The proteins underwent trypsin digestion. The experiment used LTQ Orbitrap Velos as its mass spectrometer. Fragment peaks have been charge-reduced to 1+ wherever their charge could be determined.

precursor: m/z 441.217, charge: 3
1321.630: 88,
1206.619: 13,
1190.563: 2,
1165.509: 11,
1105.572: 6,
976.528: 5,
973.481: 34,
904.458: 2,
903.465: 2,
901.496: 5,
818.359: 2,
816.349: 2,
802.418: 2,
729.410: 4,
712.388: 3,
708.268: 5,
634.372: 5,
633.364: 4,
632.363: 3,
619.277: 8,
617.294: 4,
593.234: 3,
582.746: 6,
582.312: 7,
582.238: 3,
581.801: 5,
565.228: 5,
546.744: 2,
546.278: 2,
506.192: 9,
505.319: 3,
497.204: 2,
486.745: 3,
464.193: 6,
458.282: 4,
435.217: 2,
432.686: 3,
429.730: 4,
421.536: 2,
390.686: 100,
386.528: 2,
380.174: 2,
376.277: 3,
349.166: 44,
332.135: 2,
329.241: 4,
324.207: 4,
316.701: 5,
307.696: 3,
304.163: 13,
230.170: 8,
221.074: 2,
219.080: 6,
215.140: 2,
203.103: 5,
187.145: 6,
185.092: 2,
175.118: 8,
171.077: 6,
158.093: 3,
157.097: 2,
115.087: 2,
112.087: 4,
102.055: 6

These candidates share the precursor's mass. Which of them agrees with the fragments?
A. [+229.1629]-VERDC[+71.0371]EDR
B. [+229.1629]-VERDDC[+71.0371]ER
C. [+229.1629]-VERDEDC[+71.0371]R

[+229.1629]-VERDEDC[+71.0371]R, choice C. b and y ions that find a matching peak: 10 for A, 10 for B and 13 for C.

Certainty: 99%
Peak annotations: y1 175.118, y2 349.166, y3 464.193, y4 593.234, y5 708.268, y6^2 432.686, y7^2 497.204, b1 329.241, b2 458.282, b3^2 307.696, b4 729.410, b5^2 429.730, b6 973.481, y1-NH3 158.093, y2-NH3 332.135, b4-NH3 712.388, precursor-H2O^3 435.217, imm(E) 102.055, imm(R-NH3) 112.087, tag ion 230.170